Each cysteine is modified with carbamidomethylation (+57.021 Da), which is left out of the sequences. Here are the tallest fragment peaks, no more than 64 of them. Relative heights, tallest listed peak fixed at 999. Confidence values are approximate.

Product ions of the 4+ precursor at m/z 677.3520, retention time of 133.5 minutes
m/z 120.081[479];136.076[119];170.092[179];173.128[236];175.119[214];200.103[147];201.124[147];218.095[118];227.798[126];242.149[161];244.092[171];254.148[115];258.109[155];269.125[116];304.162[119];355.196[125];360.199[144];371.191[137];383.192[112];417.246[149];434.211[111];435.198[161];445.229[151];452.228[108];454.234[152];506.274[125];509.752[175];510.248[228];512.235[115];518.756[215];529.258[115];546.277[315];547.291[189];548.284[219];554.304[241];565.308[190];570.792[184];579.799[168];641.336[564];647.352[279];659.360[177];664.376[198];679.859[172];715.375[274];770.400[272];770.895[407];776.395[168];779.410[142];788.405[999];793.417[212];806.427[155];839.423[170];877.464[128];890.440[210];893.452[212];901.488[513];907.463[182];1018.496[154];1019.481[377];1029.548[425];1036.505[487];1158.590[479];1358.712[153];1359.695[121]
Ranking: {"QSVHLVENEIQASIEQIFSHLER": "secure, 99%"}
PTMs: none
Bonds covered: 18 of 22
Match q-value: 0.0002
From protein: Golgi SNAP receptor complex member 2 (Gosr2, O35166)
Location: 28-50
Taxon: Mus musculus
Neutral mass: 2705.379 Da
Matched peaks:
ion	m/z
y1+	175.119
y2+	304.162
y3+	417.246
y4+	554.304
y5+	641.336
y6+	788.405
y7+	901.488
y8+	1029.548
y9+	1158.590
y9++	579.799
y11+	1358.712
y11++	679.859
y12++	715.375
y13++	779.410
b4+	452.228
b5+	565.308
b6+	664.376
b7+	793.417
b8+	907.463
b8++	454.234
b9+	1036.505
b9++	518.756
b15++	839.423
y6-H2O+	770.400
y8-H2O++	506.274
y9-H2O++	570.792
y13-NH3++	770.895
b4-H2O+	434.211
b4-NH3+	435.198
b5-NH3+	548.284
b6-NH3+	647.352
b7-NH3+	776.395
b8-NH3+	890.440
b8-H2O++	445.229
b9-H2O+	1018.496
b9-NH3+	1019.481
b9-H2O++	509.752
b9-NH3++	510.248
internal SI-CO	173.128
internal QA	200.103
internal SI	201.124
internal IQ	242.149
internal EN	244.092
internal EQ	258.109
internal EIQ	371.191
imm. F	120.081

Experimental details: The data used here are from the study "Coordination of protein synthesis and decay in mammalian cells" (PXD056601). The analysed material came from Mus musculus. Digestion was done with trypsin. Recorded with HCD fragmentation (instrument: Orbitrap Exploris 480).